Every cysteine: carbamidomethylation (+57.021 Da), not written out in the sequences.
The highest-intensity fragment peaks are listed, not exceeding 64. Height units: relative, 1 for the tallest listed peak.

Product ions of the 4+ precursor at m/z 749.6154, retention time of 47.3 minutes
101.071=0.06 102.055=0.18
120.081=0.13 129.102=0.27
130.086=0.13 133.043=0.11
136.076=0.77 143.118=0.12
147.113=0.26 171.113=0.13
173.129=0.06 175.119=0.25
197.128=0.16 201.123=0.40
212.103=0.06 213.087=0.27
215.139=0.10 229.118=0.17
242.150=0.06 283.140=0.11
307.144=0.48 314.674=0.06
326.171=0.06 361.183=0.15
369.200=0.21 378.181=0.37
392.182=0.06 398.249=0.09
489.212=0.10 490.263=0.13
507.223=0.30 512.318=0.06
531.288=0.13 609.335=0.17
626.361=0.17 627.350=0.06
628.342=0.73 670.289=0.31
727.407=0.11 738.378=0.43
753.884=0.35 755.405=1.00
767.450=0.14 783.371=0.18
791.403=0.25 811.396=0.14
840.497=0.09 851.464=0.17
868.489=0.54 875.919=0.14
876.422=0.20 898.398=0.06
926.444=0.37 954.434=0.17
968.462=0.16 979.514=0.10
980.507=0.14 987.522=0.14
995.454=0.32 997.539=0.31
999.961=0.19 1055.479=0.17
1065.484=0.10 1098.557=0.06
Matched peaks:
147.11 y1+ +K
307.14 y2+ +C
378.18 y3+ +A
507.22 y4+ +E
670.29 y5+ +Y
783.37 y6+ +L
898.40 y7+ +D
995.45 y8+ +P
753.88 y12++
811.40 y13++ +D
875.92 y14++ +E
926.44 y15++ +T
999.96 y16++ +M[+15.9949]
242.15 b2+ +QL
398.25 b3+ +R
626.36 b5+ +VE
755.41 b6+ +E
868.49 b7+ +L
997.54 b8+ +E
129.10 y1-H2O+
130.09 y1-NH3+
489.21 y4-H2O+
1055.48 y17-H2O++
609.34 b5-NH3+
738.38 b6-NH3+
369.20 b6-H2O++
851.46 b7-NH3+
979.51 b8-H2O+
980.51 b8-NH3+
490.26 b8-H2O++
101.07 a1+
727.41 a6+
840.50 a7+
201.12 internal VE-CO
213.09 internal PD
229.12 internal VE
326.17 internal PDL
392.18 internal DLY
512.32 internal IRLE
102.06 imm. E
133.04 imm. C(cam)
136.08 imm. Y
876.42 y14++ iso1
Best candidate: QLRVEELEM[+15.9949]TEDIRLEPDLYEACK
Reliability: very high
PTMs: oxidation on M9
Formula: C127H207N33O46S2
Mass error: +0.4 ppm
Matched intensity: 76%
Backbone bonds with an ion: 18 of 23
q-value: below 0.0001
From protein: Golgi apparatus protein 1 (GLG1, Q92896)
Protein positions: 804-827
Protein's organism: Homo sapiens
Order not shown by the fragments: Q1-L2, V4-E5, I13-E16

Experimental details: Conditions of this sample: material: SDS-PAGE gel band of immunoprecipitate; treatment: immunoprecipitation with monoclonal antibody; extract: antibody pull-down, in-gel digest. Digested with trypsin. Which fragmentation method? HCD.